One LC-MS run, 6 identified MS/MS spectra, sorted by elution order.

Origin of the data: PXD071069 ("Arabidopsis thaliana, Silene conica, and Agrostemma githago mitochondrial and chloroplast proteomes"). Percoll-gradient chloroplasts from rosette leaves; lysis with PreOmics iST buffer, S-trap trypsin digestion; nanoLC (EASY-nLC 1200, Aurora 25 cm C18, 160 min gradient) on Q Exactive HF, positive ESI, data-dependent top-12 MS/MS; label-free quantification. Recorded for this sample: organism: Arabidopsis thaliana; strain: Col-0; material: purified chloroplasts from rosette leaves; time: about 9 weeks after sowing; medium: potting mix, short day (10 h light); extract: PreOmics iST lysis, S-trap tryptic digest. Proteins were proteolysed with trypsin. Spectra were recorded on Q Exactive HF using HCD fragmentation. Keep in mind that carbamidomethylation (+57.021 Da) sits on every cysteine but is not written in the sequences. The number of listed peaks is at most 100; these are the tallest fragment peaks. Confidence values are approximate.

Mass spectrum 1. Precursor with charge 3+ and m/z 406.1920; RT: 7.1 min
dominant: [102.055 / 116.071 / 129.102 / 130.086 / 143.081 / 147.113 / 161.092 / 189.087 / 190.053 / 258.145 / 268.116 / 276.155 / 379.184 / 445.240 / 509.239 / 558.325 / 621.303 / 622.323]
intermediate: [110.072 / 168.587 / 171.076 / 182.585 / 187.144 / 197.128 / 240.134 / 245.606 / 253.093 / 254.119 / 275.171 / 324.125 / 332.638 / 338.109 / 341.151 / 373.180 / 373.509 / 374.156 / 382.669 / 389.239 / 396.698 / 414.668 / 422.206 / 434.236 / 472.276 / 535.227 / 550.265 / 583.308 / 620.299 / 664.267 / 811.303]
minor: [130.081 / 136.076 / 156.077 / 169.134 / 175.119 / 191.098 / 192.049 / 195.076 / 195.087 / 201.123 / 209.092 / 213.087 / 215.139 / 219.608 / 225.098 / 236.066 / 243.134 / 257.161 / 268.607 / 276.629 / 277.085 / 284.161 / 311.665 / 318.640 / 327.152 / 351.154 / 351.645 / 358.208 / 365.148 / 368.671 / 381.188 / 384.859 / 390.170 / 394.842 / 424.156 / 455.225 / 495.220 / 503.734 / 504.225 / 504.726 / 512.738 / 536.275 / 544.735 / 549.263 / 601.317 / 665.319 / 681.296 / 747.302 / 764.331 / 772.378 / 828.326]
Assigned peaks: imm. E (102.055) | imm. H (110.072) | y1-H2O (129.102) | y1-NH3 (130.086) | y1 (147.113) | b3-NH3++ (182.585) | b3++ (191.098) | b4++ (219.608) | y2-H2O (258.145) | b5-NH3++ (268.116) | y2 (276.155) | b5++ (276.629) | b6-NH3++ (332.638) | b6++ (341.151) | b3 (381.188) | parent-CH4SO+++ (384.859) | y3 (389.239) | int. EM(+15.99)I (390.170) | b7++ (414.668) | int. DHGN (424.156) | y4-CH4SO (472.276) | y9-CH4SO++ (512.738) | b5-NH3 (535.227) | y4 (536.275) | y9++ (544.735) | y5-CH4SO (601.317) | b6-NH3 (664.267) | y5 (665.319) | b6 (681.296) | b7-CH4SO (764.331) | y7-CH4SO (772.378) | b7-NH3 (811.303) | b7 (828.326)
Top candidate: KDHGNEM(+15.99)IEK
Certainty: 0.99
Error: -1.0 ppm

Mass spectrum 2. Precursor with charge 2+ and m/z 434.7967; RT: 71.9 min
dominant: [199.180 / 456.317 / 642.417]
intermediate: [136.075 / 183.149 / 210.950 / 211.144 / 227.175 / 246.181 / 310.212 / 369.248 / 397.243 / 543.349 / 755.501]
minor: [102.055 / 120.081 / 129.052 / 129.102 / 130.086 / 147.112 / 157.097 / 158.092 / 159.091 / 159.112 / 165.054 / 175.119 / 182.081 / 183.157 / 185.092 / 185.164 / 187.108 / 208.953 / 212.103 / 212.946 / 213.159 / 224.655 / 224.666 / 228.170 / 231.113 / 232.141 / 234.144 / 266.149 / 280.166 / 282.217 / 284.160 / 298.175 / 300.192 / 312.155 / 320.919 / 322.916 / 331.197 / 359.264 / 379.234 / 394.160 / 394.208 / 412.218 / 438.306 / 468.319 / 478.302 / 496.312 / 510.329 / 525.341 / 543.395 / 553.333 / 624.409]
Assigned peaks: y1-H2O (129.102) | y1-NH3 (130.086) | y1 (147.112) | int. SP-CO (157.097) | int. VS-CO (159.112) | int. PI-CO (183.149) | int. SP (185.092) | int. IV-CO (185.164) | int. VS (187.108) | a2 (199.180) | int. PI (211.144) | int. IV (213.159) | b2 (227.175) | y2-H2O (228.170) | y2 (246.181) | int. VSP-H2O (266.149) | int. SPI-H2O (280.166) | int. VSP (284.160) | int. SPI (298.175) | int. IVS (300.192) | int. PIV (310.212) | y3 (359.264) | y7-H2O++ (369.248) | int. IVSP (397.243) | y4-H2O (438.306) | y4 (456.317) | b5 (510.329) | y5-H2O (525.341) | y5 (543.349) | y6-H2O (624.409) | y6 (642.417) | y7 (755.501)
Top candidate: LIVSPIVK
Certainty: 0.99
Error: -0.6 ppm

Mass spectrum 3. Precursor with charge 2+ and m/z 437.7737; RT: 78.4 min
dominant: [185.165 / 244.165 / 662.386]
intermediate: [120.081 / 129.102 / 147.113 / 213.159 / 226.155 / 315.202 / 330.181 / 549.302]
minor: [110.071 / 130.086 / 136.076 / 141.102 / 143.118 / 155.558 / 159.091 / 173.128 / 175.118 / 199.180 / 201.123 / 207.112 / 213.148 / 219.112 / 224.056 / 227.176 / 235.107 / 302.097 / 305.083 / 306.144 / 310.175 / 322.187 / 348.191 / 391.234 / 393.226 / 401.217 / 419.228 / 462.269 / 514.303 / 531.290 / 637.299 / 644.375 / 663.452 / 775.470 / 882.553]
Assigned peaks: imm. F (120.081) | y1-H2O (129.102) | y1-NH3 (130.086) | y1 (147.113) | int. LS-CO (173.128) | a2 (185.165) | int. IL-CO (199.180) | int. LS (201.123) | int. SF-CO (207.112) | b2 (213.159) | int. FA (219.112) | y2-H2O (226.155) | int. IL (227.176) | int. SF (235.107) | y2 (244.165) | int. SFA (306.144) | y3 (315.202) | int. LSF-H2O (330.181) | int. LSF (348.191) | int. LSFA (419.228) | y4 (462.269) | y5-H2O (531.290) | y5 (549.302) | y6-H2O (644.375) | y6 (662.386) | y7 (775.470)
Top candidate: VILSFAPK
Certainty: 0.99
Error: +0.5 ppm; Source protein: Magnesium protoporphyrin IX methyltransferase, chloroplastic (CHLM, Q9SW18)

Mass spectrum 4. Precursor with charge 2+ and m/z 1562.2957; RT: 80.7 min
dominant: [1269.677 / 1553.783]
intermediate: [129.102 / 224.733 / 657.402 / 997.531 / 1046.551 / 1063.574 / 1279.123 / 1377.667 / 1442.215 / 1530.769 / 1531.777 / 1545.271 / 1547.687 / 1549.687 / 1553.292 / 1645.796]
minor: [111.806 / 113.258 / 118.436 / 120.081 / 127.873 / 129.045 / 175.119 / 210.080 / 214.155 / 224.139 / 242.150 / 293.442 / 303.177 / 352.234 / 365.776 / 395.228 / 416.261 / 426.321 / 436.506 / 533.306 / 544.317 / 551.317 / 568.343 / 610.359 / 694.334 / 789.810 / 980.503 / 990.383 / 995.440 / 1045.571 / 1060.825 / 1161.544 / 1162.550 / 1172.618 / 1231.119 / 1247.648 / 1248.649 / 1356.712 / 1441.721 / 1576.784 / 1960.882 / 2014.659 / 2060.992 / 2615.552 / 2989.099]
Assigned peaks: y1 (175.119) | a2 (214.155) | b2-H2O (224.139) | b2 (242.150) | y2 (303.177) | b3-H2O (352.234) | int. PTPV (395.228) | y3 (416.261) | y4 (544.317) | b5-NH3 (551.317) | b5 (568.343) | y5 (657.402) | b10-H2O (1045.571) | b10-NH3 (1046.551) | b10 (1063.574) | y10 (1172.618) | y11 (1269.677) | y12 (1356.712) | y27++ (1377.667) | y28++ (1441.721) | y28++ isotope (1442.215) | y14 (1530.769) | y14 isotope (1531.777) | parent-H2O++ (1553.292) | parent-NH3++ (1553.783) | b16-NH3 (1576.784) | y15 (1645.796) | y20 (2060.992)
Top candidate: QLKPTPVSPDGSTAVDSSSPPSTTELQIQR
Certainty: 0.90
Error: +1.2 ppm

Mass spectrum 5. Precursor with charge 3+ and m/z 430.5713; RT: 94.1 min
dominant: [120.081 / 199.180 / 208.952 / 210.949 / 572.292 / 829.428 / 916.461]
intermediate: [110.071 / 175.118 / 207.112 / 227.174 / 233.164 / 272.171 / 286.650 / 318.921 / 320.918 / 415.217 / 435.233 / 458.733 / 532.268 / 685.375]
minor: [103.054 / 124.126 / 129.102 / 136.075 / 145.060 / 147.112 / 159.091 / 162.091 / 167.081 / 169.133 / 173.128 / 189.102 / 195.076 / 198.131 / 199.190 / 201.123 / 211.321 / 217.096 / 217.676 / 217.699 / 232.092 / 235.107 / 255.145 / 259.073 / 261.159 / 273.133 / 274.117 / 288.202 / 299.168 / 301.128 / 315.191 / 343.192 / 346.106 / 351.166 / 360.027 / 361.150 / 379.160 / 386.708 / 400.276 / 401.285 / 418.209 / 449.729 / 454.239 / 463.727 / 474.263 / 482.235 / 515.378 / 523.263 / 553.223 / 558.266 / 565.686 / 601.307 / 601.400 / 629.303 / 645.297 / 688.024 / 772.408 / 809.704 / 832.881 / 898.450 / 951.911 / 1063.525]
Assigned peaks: imm. H (110.071) | imm. F (120.081) | imm. Y (136.075) | int. SG (145.060) | int. SI-CO (173.128) | y1 (175.118) | a2 (199.180) | int. SI (201.123) | int. FS-CO (207.112) | int. FS-H2O (217.096) | b2 (227.174) | int. SGS (232.092) | int. LF-CO (233.164) | int. FS (235.107) | y2-NH3 (255.145) | int. LF (261.159) | y2 (272.171) | int. HY-CO (273.133) | y4++ (286.650) | int. HY (301.128) | y5++ (343.192) | int. FSGS (379.160) | y6++ (386.708) | y7++ (415.217) | y3-NH3 (418.209) | y3 (435.233) | y8-H2O++ (449.729) | y8++ (458.733) | y9-H2O++ (523.263) | y9++ (532.268) | y4 (572.292) | y5 (685.375) | y6 (772.408) | y7 (829.428) | y8-H2O (898.450) | y8 (916.461) | y9 (1063.525)
Top candidate: LLFSGSIHYPR
Certainty: 0.98
Error: -0.6 ppm

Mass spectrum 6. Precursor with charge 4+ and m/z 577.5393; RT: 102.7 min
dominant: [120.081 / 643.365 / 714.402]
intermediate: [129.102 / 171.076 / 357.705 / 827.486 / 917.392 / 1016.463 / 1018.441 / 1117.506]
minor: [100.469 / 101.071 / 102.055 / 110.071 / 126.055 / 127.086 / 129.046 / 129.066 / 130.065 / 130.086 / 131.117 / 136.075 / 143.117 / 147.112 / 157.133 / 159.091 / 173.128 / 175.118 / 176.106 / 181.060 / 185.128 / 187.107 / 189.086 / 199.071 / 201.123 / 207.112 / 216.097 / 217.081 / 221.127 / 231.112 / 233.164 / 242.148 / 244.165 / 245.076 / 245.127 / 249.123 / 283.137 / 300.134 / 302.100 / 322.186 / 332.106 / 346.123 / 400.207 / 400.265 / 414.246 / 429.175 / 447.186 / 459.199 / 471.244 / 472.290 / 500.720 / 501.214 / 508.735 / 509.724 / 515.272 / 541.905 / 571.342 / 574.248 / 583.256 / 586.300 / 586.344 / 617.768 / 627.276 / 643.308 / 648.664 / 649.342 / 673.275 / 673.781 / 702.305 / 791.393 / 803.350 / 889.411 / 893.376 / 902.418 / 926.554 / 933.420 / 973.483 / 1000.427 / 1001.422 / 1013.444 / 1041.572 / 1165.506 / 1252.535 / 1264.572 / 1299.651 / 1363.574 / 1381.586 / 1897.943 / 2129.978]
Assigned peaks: int. AG-CO (101.071) | a1 (102.055) | imm. F (120.081) | int. AG (129.066) | y1-H2O (129.102) | y1-NH3 (130.086) | y1 (147.112) | int. IA-CO (157.133) | imm. W (159.091) | int. IA (185.128) | a2 (189.086) | b2-H2O (199.071) | int. TN (216.097) | b2 (217.081) | int. FT-CO (221.127) | int. FT-H2O (231.112) | int. IAG (242.148) | y2 (244.165) | int. ED (245.076) | int. FT (249.123) | y5++ (322.186) | int. TED (346.123) | y6++ (357.705) | int. GWR (400.207) | y3 (400.265) | y7++ (414.246) | b4-H2O (447.186) | int. AGWR (471.244) | y4 (586.344) | y5 (643.365) | y17+++ (648.664) | y6 (714.402) | y7 (827.486) | b8-H2O (889.411) | y8 (926.554) | y9 (1041.572) | b12-H2O (1363.574) | b12 (1381.586)
Top candidate: ESFTNTRAETEDVIAGWRPK
Certainty: 0.98
Error: -0.4 ppm